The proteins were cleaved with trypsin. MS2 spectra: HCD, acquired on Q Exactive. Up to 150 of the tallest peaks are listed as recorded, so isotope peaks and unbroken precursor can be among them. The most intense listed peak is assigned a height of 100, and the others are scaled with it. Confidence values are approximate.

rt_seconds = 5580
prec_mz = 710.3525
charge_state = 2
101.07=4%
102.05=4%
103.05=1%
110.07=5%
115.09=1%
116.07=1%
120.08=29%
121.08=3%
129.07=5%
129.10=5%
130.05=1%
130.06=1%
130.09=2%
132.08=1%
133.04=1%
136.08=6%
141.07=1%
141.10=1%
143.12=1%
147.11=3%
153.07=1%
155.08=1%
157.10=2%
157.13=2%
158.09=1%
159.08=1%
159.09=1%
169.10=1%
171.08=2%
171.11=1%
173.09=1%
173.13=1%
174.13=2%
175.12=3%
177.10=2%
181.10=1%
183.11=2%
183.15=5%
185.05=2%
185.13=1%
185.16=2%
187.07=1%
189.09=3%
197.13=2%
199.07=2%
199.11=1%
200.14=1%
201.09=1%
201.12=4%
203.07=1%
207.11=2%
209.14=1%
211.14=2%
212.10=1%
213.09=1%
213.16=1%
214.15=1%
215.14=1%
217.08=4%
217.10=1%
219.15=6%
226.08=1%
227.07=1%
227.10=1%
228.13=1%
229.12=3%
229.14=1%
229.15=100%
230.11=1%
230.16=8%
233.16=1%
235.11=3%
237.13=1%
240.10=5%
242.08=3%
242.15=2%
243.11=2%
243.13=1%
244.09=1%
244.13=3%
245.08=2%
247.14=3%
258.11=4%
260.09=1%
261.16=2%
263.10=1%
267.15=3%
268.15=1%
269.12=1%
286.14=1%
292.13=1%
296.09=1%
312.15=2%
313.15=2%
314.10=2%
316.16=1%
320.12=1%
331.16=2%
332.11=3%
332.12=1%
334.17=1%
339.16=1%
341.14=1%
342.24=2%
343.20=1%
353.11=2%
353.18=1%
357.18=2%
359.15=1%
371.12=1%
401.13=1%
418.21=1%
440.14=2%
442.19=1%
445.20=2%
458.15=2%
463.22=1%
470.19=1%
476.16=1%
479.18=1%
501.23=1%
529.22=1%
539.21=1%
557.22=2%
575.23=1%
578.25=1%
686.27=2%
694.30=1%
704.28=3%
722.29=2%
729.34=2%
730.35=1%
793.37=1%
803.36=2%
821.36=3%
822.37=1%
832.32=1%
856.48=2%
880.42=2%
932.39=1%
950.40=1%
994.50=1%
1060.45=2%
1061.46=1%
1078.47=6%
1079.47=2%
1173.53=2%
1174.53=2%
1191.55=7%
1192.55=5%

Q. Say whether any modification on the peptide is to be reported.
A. No.

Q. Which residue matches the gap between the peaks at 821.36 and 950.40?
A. Peak-to-peak difference 129.04; matches glutamate (E), residue mass 129.04.

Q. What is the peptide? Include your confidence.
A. VFSEDSGVEQIPL
Confidence in the match: almost certain

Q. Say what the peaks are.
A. 101.07 immonium Q; 102.05 immonium E; 120.08 immonium F; 121.08 immonium F 13C; 129.10 int. GV-CO; 157.10 int. GV; 185.05 int. DS-H2O; 189.09 int. SE-CO; 199.07 int. SE-H2O; 201.12 int. VE-CO; 203.07 int. DS; 207.11 int. FS-CO; 211.14 y2-H2O; 214.15 int. QI-CO; 217.08 int. SE; 217.10 int. FS-H2O; 219.15 a2; 227.07 int. ED-H2O; 229.12 int. VE; 229.15 y2; 230.11 int. EQ-CO; 230.16 y2 13C; 235.11 int. FS; 240.10 int. EQ-H2O; 242.08 int. DSG-H2O; 242.15 int. QI; 244.13 int. SGV; 245.08 int. ED; 247.14 b2; 258.11 int. EQ; 260.09 int. DSG; 286.14 int. GVE; 314.10 int. SED-H2O; 316.16 b3-H2O; 332.11 int. SED; 334.17 b3; 339.16 int. VEQ-H2O; 342.24 y3; 357.18 int. VEQ; 359.15 int. DSGV; 445.20 b4-H2O; 463.22 b4; 479.18 int. FSED; 578.25 b5; 694.30 a7; 704.28 b7-H2O; 722.29 b7; 793.37 a8; 803.36 b8-H2O; 821.36 b8; 822.37 b8 13C; 932.39 b9-H2O; 950.40 b9; 1060.45 b10-H2O; 1061.46 b10-H2O 13C; 1078.47 b10; 1079.47 b10 13C; 1173.53 b11-H2O; 1174.53 b11-NH3; 1191.55 b11; 1192.55 b11 13C

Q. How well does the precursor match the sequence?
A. The deviation from the calculated m/z of 710.3537 is -1.7 ppm.

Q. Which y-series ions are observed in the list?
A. y2 and y3.

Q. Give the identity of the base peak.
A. At m/z 229.15 the ion is y2, which denotes the last 2 residues (PL), charge 1+.

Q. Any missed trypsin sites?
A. None.